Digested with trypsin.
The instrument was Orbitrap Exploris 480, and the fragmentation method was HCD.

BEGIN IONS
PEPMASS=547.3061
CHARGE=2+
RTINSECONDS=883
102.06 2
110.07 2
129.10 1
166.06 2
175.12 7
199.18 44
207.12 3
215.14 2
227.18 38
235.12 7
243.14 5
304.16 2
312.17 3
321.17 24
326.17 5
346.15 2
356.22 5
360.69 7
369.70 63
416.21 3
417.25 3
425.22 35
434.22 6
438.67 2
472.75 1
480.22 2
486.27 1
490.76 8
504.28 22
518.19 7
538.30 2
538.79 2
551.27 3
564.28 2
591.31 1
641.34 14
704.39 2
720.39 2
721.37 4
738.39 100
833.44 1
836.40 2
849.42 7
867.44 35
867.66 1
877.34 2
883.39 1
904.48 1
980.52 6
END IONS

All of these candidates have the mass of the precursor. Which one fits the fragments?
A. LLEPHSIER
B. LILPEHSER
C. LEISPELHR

Best fit: A
Number of matched b and y ions: 14 for A, 7 for B and 7 for C.

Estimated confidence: 0.99
Peak annotations:
- y6, 738.39
- y6++, 369.70
- a2, 199.18
- b2, 227.18
- y7-H2O++, 425.22
- y7, 867.44
- y5++, 321.17
- y4, 504.28
- y5, 641.34
- y8++, 490.76
- y6-H2O++, 360.69
- PH internal, 235.12
- y1, 175.12
- y7-H2O, 849.42
- y7++, 434.22
- y8, 980.52
- b3, 356.22
- LE internal, 243.14
- y6-NH3, 721.37
- y3, 417.25
- y5-H2O++, 312.17
- PH-CO internal, 207.12
- y6-H2O, 720.39
- E immonium, 102.06
- parent-H2O++, 538.30
- H immonium, 110.07
- LE-CO internal, 215.14
- parent-NH3++, 538.79
- PHSIE internal, 564.28
- y2, 304.16
- y4-H2O, 486.27